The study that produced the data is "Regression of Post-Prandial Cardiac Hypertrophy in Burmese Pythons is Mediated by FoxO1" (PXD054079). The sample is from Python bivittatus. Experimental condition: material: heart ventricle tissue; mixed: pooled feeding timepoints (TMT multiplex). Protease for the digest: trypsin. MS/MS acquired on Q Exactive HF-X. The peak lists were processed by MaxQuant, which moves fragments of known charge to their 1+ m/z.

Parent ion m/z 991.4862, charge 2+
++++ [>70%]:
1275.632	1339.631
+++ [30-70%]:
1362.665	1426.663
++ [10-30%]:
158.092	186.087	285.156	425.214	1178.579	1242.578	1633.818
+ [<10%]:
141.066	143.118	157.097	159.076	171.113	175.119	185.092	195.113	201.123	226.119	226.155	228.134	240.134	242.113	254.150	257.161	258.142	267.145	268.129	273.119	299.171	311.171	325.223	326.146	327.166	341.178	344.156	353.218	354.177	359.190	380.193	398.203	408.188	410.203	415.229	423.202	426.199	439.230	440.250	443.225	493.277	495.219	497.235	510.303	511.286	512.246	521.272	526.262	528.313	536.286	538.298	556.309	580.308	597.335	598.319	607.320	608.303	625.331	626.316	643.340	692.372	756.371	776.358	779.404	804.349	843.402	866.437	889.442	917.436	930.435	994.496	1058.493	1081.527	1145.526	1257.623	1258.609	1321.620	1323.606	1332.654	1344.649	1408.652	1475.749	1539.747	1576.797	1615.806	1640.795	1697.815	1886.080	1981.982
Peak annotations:
141.066  int(GT-H2O)
143.118  int(AV-CO)
157.097  int(VG)
158.092  a2
159.076  int(GT)
171.113  int(AV)
175.119  y1
185.092  int(SP)
186.087  b2
195.113  int(PP)
201.123  int(IS)
228.134  int(AVG)
240.134  int(VGT-H2O)
257.161  a3
258.142  int(VGT)
267.145  b3-H2O
268.129  b3-NH3
285.156  b3
359.190  int(GTIS)
410.203  int(PPSQ)
415.229  a5
423.202  y3
425.214  b5-H2O
426.199  b5-NH3
443.225  b5
497.235  int(PPSQS)
528.313  a6
536.286  y4
538.298  b6-H2O
556.309  b6
625.331  b7-H2O
626.316  b7-NH3
643.340  b7
692.372  y6-CH4SO
756.371  y6
779.404  y7-CH4SO
843.402  y7
866.437  y8-CH4SO
930.435  y8
994.496  y9-CH4SO
1058.493  y9
1081.527  y10-CH4SO
1145.526  y10
1178.579  y11-CH4SO
1242.578  y11
1275.632  y12-CH4SO
1321.620  y12-H2O
1339.631  y12
1362.665  y13-CH4SO
1408.652  y13-H2O
1426.663  y13
1475.749  y14-CH4SO
1539.747  y14
1576.797  y15-CH4SO
1633.818  y16-CH4SO
1640.795  y15
1697.815  y16
Rank 1: NAVGTISPPSQSSGYIM[+15.9949]TR
Estimated confidence: firm, 99%
Modifications: oxidation on M17; Precursor mass error: +0.2 ppm; Explained intensity: 81%; Bond coverage: 15 of 18; Protein: Titin (TTN, A0A9F5I8Y1); Location: 27225-27243; Measured neutral mass: 1980.958 Da; Stretches of unproven order: N1-A2, G14-Y15, M17-T18